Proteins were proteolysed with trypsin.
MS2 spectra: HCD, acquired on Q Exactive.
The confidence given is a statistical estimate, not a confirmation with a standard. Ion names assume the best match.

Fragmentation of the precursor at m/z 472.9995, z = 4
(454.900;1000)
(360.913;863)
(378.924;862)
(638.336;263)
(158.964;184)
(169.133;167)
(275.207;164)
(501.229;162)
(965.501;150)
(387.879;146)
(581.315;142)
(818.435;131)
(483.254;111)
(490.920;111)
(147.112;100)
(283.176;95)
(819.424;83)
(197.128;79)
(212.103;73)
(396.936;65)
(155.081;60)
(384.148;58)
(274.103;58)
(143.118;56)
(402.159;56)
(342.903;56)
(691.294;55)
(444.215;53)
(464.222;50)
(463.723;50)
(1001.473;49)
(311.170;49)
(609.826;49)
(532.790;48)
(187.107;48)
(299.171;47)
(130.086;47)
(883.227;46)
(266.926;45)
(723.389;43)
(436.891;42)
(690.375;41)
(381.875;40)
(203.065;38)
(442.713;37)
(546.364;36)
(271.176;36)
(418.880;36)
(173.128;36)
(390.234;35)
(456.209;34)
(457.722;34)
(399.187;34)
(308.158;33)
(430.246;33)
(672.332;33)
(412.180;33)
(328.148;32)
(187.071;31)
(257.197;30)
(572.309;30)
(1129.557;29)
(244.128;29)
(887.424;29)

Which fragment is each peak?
{"y1 +K": 147.112, "y2 +K": 275.207, "y3 +D": 390.234, "y6 +GKD": 690.375, "y8 +GA": 818.435, "y9 +F": 965.501, "y9^2": 483.254, "y10^2 +V": 532.790, "y11^2 +P": 581.315, "y11^3": 387.879, "y12^2 +G": 609.826, "y13^2 +G": 638.336, "y15^2 +GL": 723.389, "b2 +VS": 187.107, "b6": 501.229, "y1-NH3": 130.086, "y2-H2O": 257.197, "y4-H2O^2": 244.128, "y11-H2O^2": 572.309, "int(GGP)": 212.103, "int(SDA)": 274.103, "int(AGLG)": 299.171, "int(GGPV)": 311.170}

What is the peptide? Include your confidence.
1. VSDAAGLGGPVFGAGKDDKK (99%)

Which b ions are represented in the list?
b2 and b6.

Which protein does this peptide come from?
(thale cress) hypothetical protein (At2g21820, A0A654EUY9), residues 50 to 69.